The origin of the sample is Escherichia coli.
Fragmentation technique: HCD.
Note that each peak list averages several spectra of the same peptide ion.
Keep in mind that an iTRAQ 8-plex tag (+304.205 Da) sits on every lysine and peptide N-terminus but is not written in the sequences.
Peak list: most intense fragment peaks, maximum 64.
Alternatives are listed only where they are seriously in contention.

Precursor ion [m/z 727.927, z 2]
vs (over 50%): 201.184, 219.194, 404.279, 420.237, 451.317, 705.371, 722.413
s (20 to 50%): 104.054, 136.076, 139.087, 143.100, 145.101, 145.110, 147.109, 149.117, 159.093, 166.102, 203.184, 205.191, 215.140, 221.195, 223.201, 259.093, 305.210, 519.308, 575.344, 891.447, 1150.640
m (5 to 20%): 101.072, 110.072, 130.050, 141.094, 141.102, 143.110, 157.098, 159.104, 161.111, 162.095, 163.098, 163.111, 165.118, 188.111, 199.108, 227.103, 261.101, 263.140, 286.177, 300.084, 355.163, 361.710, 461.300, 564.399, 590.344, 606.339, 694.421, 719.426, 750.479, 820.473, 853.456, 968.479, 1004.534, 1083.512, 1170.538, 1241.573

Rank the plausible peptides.
DVADWLK
Reliability: very strong, 99%

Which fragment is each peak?
451.317 y1; 564.399 y2; 750.479 y3; 420.237 b1; 519.308 b2; 590.344 b3; 705.371 b4; 891.447 b5; 1004.534 b6; 159.093 Imm-W; 305.210 whole tag

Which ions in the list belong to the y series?
y1, y2 and y3.